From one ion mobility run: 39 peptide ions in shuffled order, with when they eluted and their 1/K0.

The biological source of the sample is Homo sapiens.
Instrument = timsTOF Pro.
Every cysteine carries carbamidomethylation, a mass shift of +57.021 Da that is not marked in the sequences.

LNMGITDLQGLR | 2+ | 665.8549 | 68.0 min | 0.954
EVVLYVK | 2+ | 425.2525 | 41.3 min | 0.795
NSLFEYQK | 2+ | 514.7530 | 39.4 min | 0.855
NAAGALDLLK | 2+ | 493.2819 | 55.3 min | 0.847
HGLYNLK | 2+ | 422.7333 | 21.4 min | 0.814
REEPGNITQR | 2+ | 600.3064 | 16.0 min | 0.895
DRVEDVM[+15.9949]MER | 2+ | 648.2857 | 33.1 min | 0.951
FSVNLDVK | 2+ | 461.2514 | 52.3 min | 0.814
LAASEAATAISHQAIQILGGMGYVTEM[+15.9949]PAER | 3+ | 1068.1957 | 98.2 min | 1.076
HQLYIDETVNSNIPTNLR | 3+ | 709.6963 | 59.3 min | 0.897
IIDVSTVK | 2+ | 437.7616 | 36.7 min | 0.799
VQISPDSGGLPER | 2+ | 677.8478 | 42.0 min | 0.952
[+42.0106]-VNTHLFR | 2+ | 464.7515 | 43.4 min | 0.821
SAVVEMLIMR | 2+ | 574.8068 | 70.8 min | 0.866
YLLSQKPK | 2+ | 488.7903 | 20.7 min | 0.841
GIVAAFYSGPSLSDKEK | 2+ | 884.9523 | 56.8 min | 1.170
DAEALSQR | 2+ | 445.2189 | 17.7 min | 0.784
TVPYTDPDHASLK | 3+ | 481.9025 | 34.8 min | 0.764
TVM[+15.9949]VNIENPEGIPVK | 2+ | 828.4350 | 59.1 min | 1.062
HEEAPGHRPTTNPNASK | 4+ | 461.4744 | 3.8 min | 0.830
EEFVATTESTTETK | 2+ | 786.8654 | 35.2 min | 1.022
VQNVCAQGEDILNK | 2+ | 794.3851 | 48.0 min | 1.024
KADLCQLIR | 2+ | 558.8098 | 39.8 min | 0.877
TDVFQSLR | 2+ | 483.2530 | 47.6 min | 0.835
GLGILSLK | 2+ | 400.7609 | 60.6 min | 0.779
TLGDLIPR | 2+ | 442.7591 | 39.4 min | 0.826
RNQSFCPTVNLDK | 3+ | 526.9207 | 38.2 min | 0.768
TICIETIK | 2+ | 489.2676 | 43.2 min | 0.832
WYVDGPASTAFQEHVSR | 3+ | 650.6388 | 57.1 min | 0.890
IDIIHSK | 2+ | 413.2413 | 24.7 min | 0.788
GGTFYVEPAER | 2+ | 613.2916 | 40.7 min | 0.912
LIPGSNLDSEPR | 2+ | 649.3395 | 41.6 min | 0.969
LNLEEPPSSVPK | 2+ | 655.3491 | 47.3 min | 0.952
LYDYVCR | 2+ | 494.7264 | 35.5 min | 0.835
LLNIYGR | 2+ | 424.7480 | 44.4 min | 0.798
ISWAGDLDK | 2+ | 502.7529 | 47.0 min | 0.839
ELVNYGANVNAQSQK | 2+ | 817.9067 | 37.6 min | 1.056
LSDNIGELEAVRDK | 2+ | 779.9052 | 64.4 min | 1.047
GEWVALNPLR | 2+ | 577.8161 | 65.9 min | 0.911